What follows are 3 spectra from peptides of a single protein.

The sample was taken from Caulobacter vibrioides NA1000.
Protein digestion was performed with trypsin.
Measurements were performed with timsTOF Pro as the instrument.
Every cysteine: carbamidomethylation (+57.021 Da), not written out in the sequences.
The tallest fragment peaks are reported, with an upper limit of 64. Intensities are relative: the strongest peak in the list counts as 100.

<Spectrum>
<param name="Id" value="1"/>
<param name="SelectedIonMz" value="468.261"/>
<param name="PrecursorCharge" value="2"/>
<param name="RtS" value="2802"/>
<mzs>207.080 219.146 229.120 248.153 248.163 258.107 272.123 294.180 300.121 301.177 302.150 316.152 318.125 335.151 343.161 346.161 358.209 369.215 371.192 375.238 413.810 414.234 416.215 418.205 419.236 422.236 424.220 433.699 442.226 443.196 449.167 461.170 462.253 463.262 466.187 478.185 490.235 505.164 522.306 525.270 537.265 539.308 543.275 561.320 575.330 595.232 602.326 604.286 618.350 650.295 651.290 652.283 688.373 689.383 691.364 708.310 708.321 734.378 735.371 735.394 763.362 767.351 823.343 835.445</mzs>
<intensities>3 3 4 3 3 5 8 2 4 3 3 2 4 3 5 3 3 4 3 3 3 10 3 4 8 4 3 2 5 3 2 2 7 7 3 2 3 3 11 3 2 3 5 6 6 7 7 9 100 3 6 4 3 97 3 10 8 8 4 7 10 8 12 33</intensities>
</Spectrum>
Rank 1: VFAGVDVTK
Est. probability: 0.99
Alternatives: none close
Peak annotations: 618.350 (y6+); 689.383 (y7+); 272.123 (int. GVD); 462.253 (y4+); 561.320 (y5+); 343.161 (int. AGVD); 371.192 (int. GVDV); 688.373 (b7+); 219.146 (a2+); 248.163 (y2+); 316.152 (int. DVT)

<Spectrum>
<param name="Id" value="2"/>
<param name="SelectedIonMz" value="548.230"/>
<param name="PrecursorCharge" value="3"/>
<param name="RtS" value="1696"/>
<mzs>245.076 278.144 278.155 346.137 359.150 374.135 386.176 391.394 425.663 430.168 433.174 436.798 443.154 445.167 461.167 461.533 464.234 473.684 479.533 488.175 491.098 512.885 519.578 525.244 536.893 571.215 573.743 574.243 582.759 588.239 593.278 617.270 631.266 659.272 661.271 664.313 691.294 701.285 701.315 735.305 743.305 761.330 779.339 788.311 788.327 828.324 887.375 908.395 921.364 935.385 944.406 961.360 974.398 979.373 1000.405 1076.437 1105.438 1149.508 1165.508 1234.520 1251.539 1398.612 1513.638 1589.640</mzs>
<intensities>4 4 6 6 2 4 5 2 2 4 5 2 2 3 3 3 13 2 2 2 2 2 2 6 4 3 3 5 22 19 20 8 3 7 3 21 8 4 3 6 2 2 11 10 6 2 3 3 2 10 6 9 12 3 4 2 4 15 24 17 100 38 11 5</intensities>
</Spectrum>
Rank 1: EDFSDRNDAEWMK
Est. probability: 0.99
Alternatives: none close
Peak annotations: 1251.539 (y10+); 1398.612 (y11+); 582.759 (y9++); 664.313 (y5+); 593.278 (y4+); 1234.520 (y10-NH3+); 464.234 (y3+); 1513.638 (y12+); 779.339 (y6+); 961.360 (b8-H2O+); 691.294 (y11-NH3++); 617.270 (y10-H2O++); 525.244 (y8++); 278.155 (y2+); 386.176 (int. DRN); 574.243 (y9-NH3++); 374.135 (b3-H2O+); 245.076 (b2+); 461.167 (b4-H2O+); 979.373 (b8+); 761.330 (y6-H2O+)

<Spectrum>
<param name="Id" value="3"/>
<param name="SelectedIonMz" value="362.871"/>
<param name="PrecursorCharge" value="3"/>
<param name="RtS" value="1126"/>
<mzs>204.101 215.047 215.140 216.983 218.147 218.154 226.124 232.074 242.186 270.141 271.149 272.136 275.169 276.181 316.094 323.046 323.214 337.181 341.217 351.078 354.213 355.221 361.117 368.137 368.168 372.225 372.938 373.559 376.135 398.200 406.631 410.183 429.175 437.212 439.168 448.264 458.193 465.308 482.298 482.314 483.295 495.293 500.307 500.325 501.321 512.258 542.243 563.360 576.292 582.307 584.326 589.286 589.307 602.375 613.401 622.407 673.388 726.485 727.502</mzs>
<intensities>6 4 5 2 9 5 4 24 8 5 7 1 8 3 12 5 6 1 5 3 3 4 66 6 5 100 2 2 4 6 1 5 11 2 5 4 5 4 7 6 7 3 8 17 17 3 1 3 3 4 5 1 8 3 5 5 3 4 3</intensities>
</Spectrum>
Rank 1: CAEILKPGAK
Est. probability: 0.99
Alternatives: none close
Peak annotations: 372.225 (y4+); 361.117 (b3+); 232.074 (b2+); 500.325 (y5+); 218.147 (y2+); 242.186 (int. LK); 275.169 (y3+); 483.295 (y5-NH3+); 398.200 (b7-NH3++); 613.401 (y6+); 726.485 (y7+); 354.213 (y4-H2O+)

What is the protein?
Succinate dehydrogenase flavoprotein subunit (CCNA_03642, A0A0H3CCQ9).

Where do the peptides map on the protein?
VFAGVDVTK (337-345), CAEILKPGAK (420-429), EDFSDRNDAEWMK (544-556).

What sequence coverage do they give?
They cover 5% of the protein, 32 of its 595 residues.